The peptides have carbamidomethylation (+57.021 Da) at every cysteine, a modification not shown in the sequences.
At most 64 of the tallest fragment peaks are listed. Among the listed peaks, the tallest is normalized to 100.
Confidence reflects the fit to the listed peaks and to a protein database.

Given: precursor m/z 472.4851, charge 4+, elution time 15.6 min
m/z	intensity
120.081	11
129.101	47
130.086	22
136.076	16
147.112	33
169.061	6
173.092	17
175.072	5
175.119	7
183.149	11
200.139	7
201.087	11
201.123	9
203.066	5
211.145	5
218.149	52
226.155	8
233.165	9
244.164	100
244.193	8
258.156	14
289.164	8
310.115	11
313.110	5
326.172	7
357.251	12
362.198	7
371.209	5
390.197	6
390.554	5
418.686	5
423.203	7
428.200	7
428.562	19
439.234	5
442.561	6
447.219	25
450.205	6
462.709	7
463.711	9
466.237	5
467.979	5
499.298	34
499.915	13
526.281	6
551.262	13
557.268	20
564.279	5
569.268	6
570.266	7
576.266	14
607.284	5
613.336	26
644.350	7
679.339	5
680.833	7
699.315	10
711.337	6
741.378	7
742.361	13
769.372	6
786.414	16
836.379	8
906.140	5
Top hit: DGHLFEHHKPLEGGDAK
Est. probability: 0.99
PTMs: none | Theoretical neutral mass: 1885.9071 Da | Matched intensity: 43% | From protein: Fatty acid-binding protein homolog 1 (lbp-1, Q20223) | Order not shown by the fragments: D1-H3, H8-K9, P10-L11, G14-D15
Ions assigned:
120.081	11	immonium F
129.101	47	y1-H2O
130.086	22	y1-NH3
136.076	16	n/a
147.112	33	y1
169.061	6	n/a
173.092	17	n/a
175.072	5	n/a
175.119	7	n/a
183.149	11	n/a
200.139	7	y2-H2O
201.087	11	n/a
201.123	9	y2-NH3
203.066	5	n/a
211.145	5	n/a
218.149	52	y2
226.155	8	n/a
233.165	9	n/a
244.164	100	n/a
244.193	8	n/a
258.156	14	n/a
289.164	8	n/a
310.115	11	b3
313.110	5	n/a
326.172	7	n/a
357.251	12	n/a
362.198	7	n/a
371.209	5	n/a
390.197	6	y4
390.554	5	n/a
418.686	5	b7(2+)
423.203	7	b4
428.200	7	n/a
428.562	19	n/a
439.234	5	n/a
442.561	6	n/a
447.219	25	y5
450.205	6	n/a
462.709	7	n/a
463.711	9	n/a
466.237	5	n/a
467.979	5	prec-H2O(4+)
499.298	34	n/a
499.915	13	b13(3+)
526.281	6	y10(2+)
551.262	13	b9(2+)
557.268	20	b15(3+)
564.279	5	n/a
569.268	6	n/a
570.266	7	b5
576.266	14	y6
607.284	5	n/a
613.336	26	n/a
644.350	7	n/a
679.339	5	n/a
680.833	7	n/a
699.315	10	b6
711.337	6	n/a
741.378	7	n/a
742.361	13	n/a
769.372	6	y8-NH3
786.414	16	y8
836.379	8	b7
906.140	5	n/a

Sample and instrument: The origin of the sample is Caenorhabditis elegans. Proteolysis was carried out with trypsin. Fragmentation was carried out by HCD, with Orbitrap Exploris 480 as the instrument.